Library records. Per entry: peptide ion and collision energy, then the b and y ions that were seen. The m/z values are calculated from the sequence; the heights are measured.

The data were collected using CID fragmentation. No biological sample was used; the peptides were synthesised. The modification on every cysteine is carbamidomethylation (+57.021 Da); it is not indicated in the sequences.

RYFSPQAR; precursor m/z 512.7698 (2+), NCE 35
[
    (175.12 469) "y1+"
    (246.16 82) "y2+"
    (277.64 10) "b4++"
    (279.65 20) "y5++"
    (320.17 82) "b2+"
    (326.17 82) "b5++"
    (353.19 20) "y6++"
    (374.21 31) "y3+"
    (390.20 92) "b6++"
    (425.71 102) "b7++"
    (434.72 71) "y7++"
    (467.24 245) "b3+"
    (471.27 316) "y4+"
    (554.27 725) "b4+"
    (558.30 224) "y5+"
    (651.32 51) "b5+"
    (705.37 592) "y6+"
    (779.38 561) "b6+"
    (850.42 612) "b7+"
    (868.43 1000) "y7+"
]

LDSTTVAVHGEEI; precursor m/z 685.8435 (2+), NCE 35
[
    (229.12 160) "b2+"
    (261.14 50) "y2+"
    (316.15 70) "b3+"
    (342.17 20) "y6++"
    (417.20 20) "b4+"
    (427.22 50) "y8++"
    (447.21 30) "y4+"
    (462.74 10) "b9++"
    (477.75 20) "y9++"
    (518.25 80) "b5+"
    (528.27 50) "y10++"
    (555.77 180) "b11++"
    (571.79 170) "y11++"
    (584.27 630) "y5+"
    (617.31 240) "b6+"
    (620.30 1000) "b12++"
    (629.30 250) "y12++"
    (754.37 910) "y7+"
    (787.42 120) "b8+"
    (853.44 410) "y8+"
    (924.48 130) "b9+"
    (954.49 320) "y9+"
    (981.50 40) "b10+"
    (1055.54 90) "y10+"
    (1110.54 460) "b11+"
    (1142.57 310) "y11+"
    (1239.59 130) "b12+"
    (1257.60 30) "y12+"
]

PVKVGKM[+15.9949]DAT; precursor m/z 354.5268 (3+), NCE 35
[
    (120.07 214) "y1+"
    (191.10 95) "y2+"
    (197.13 71) "b2+"
    (291.13 71) "y5++"
    (305.21 238) "b6++"
    (306.13 48) "y3+"
    (319.64 71) "y6++"
    (325.22 95) "b3+"
    (378.73 24) "b7++"
    (424.29 95) "b4+"
    (433.23 262) "y8++"
    (436.24 571) "b8++"
    (471.76 1000) "b9++"
    (481.31 428) "b5+"
    (482.76 524) "y9++"
    (737.35 24) "y7+"
]

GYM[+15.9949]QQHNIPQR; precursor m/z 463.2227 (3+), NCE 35
[
    (175.12 20) "y1+"
    (200.62 50) "y3++"
    (221.09 110) "b2+"
    (303.18 10) "y2+"
    (368.13 50) "b3+"
    (381.16 20) "b6++"
    (382.71 90) "y6++"
    (400.23 730) "y3+"
    (438.18 140) "b7++"
    (446.74 40) "y7++"
    (494.72 340) "b8++"
    (496.19 30) "b4+"
    (510.77 130) "y8++"
    (513.31 30) "y4+"
    (543.25 10) "b9++"
    (584.29 1000) "y9++"
    (607.27 10) "b10++"
    (624.24 10) "b5+"
    (627.36 30) "y5+"
    (875.35 20) "b7+"
    (988.43 20) "b8+"
]

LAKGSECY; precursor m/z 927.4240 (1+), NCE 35
[
    (313.22 20) "b3+"
    (342.11 70) "y2+"
    (370.24 50) "b4+"
    (457.28 80) "b5+"
    (471.15 20) "y3+"
    (558.19 20) "y4+"
    (586.32 340) "b6+"
    (615.21 80) "y5+"
    (743.30 1000) "y6+"
    (746.35 330) "b7+"
    (814.34 100) "y7+"
]

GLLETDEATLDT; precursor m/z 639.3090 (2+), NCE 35
[
    (235.09 125) "y2+"
    (284.20 94) "b3+"
    (348.18 94) "y3+"
    (413.24 219) "b4+"
    (449.22 156) "y4+"
    (514.29 344) "b5+"
    (520.26 406) "y5+"
    (629.31 1000) "b6+"
    (649.30 62) "y6+"
    (758.36 219) "b7+"
    (764.33 281) "y7+"
    (829.39 219) "b8+"
    (865.38 375) "y8+"
    (930.44 219) "b9+"
    (994.42 94) "y9+"
    (1043.53 312) "b10+"
    (1158.55 187) "b11+"
]

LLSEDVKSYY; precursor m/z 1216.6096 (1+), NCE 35
[
    (443.25 10) "b4+"
    (558.28 90) "b5+"
    (560.27 250) "y4+"
    (657.35 280) "b6+"
    (659.34 150) "y5+"
    (774.37 60) "y6+"
    (785.44 160) "b7+"
    (872.47 540) "b8+"
    (903.41 50) "y7+"
    (990.44 130) "y8+"
    (1035.54 1000) "b9+"
    (1103.53 10) "y9+"
]

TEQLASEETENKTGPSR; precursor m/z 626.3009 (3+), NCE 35
[
    (231.10 80) "b2+"
    (359.16 80) "b3+"
    (380.21 20) "y7++"
    (416.23 20) "y4+"
    (444.73 20) "y8++"
    (472.24 60) "b4+"
    (495.25 40) "y9++"
    (517.27 30) "y5+"
    (543.28 180) "b5+"
    (559.78 20) "y10++"
    (667.81 330) "y12++"
    (703.33 500) "y13++"
    (731.34 10) "b13++"
    (759.87 440) "y14++"
    (823.90 1000) "y15++"
    (888.39 30) "b8+"
]

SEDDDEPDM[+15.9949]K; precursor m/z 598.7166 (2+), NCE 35
[
    (217.08 195) "b2+"
    (294.15 130) "y2+"
    (332.11 78) "b3+"
    (409.18 39) "y3+"
    (433.17 13) "y7++"
    (447.14 91) "b4+"
    (490.68 78) "y8++"
    (506.23 1000) "y4+"
    (555.20 273) "y9++"
    (562.16 260) "b5+"
    (635.27 208) "y5+"
    (691.21 403) "b6+"
    (750.30 195) "y6+"
    (788.26 13) "b7+"
    (865.32 156) "y7+"
    (903.29 156) "b8+"
    (980.35 753) "y8+"
    (1050.32 78) "b9+"
]

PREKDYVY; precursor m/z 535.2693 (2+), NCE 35
[
    (182.08 40) "y1+"
    (254.16 30) "b2+"
    (281.15 30) "y2+"
    (383.20 20) "b3+"
    (395.20 70) "b6++"
    (408.69 20) "y6++"
    (444.21 210) "y3+"
    (444.73 1000) "b7++"
    (486.74 10) "y7++"
    (511.30 80) "b4+"
    (626.33 190) "b5+"
    (789.39 80) "b6+"
    (888.46 60) "b7+"
]

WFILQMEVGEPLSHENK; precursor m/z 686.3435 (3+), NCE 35
[
    (261.16 50) "y2+"
    (334.15 130) "b2+"
    (390.20 10) "y3+"
    (412.72 60) "y7++"
    (447.24 80) "b3+"
    (505.75 70) "y9++"
    (527.26 40) "y4+"
    (555.28 120) "y10++"
    (560.32 40) "b4+"
    (614.29 40) "y5+"
    (619.80 30) "y11++"
    (749.35 140) "y13++"
    (805.90 460) "y14++"
    (819.42 20) "b6+"
    (824.43 110) "y7+"
    (834.42 10) "b14++"
    (862.44 1000) "y15++"
    (898.94 30) "b15++"
    (935.97 210) "y16++"
    (948.46 20) "b7+"
    (953.47 30) "y8+"
    (955.96 40) "b16++"
    (1010.49 40) "y9+"
    (1109.56 20) "y10+"
    (1238.60 20) "y11+"
]